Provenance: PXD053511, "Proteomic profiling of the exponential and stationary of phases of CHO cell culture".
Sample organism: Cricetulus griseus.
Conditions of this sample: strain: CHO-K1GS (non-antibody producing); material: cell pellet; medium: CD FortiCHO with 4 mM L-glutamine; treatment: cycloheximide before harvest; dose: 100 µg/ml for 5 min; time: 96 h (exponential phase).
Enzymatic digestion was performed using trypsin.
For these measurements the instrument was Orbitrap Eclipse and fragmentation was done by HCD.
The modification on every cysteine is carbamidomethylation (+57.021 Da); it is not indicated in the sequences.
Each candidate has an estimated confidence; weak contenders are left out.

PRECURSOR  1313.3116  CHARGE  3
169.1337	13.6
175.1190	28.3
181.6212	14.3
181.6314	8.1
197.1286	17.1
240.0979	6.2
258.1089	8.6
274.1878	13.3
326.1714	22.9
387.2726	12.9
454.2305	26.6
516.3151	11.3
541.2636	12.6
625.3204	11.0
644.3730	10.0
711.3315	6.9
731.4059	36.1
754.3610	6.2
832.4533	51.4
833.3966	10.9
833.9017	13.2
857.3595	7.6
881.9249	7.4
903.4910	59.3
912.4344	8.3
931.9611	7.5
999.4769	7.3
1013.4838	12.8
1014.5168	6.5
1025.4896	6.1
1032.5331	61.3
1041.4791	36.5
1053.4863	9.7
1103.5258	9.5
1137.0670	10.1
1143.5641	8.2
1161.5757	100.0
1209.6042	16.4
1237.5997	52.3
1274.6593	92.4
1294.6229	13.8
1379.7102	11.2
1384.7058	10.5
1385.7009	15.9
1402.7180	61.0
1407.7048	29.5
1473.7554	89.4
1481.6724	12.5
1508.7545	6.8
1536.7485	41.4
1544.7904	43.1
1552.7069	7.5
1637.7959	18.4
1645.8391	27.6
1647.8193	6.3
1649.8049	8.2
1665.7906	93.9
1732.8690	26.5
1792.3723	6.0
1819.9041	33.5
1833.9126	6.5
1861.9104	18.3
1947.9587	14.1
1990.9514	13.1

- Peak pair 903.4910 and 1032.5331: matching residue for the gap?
  For a gap of 129.0421, the match is glutamate (E), with residue mass 129.0426.

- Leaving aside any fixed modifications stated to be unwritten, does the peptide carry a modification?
  Negative.

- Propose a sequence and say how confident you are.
  LAGGGPGMDREPVGLEEPVEQSSTAAQLEEATSQELVR
ID confidence: 99%

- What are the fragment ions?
  169.1337: int PV-CO, 175.1190: y1, 197.1286: int PV, 240.0979: int EQ-H2O, 258.1089: int EQ, 274.1878: y2, 326.1714: int EPV, 387.2726: y3, 454.2305: int PVEQ, 516.3151: y4, 541.2636: int PVEQS, 625.3204: int PVGLEE, 644.3730: y5, 731.4059: y6, 832.4533: y7, 833.3966: b17^2, 833.9017: b17^2 isotope, 881.9249: b18^2, 903.4910: y8, 912.4344: b10, 1013.4838: a11, 1014.5168: y9-H2O, 1032.5331: y9, 1041.4791: b11, 1103.5258: b22^2, 1137.0670: y21^2, 1143.5641: y10-H2O, 1161.5757: y10, 1209.6042: a13, 1237.5997: b13, 1274.6593: y11, 1294.6229: b14, 1379.7102: a15, 1384.7058: y12-H2O, 1385.7009: y12-NH3, 1402.7180: y12, 1407.7048: b15, 1473.7554: y13, 1508.7545: a16, 1536.7485: b16, 1544.7904: y14, 1637.7959: a17, 1645.8391: y15, 1665.7906: b17, 1732.8690: y16, 1819.9041: y17, 1833.9126: a19, 1861.9104: b19, 1947.9587: y18, 1990.9514: b20

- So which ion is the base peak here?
  m/z: 1161.5757 | Ion: y10 | Description: the last 10 residues (EEATSQELVR), charge 1+

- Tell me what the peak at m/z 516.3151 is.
  The ion y4 gives the peak at m/z 516.3151; it corresponds to the last 4 residues (ELVR), charge 1+.

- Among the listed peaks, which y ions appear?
  y1, y2, y3, y4, y5, y6, y7, y8, y9, y10, y11, y12, y13, y14, y15, y16, y17, y18 and y21.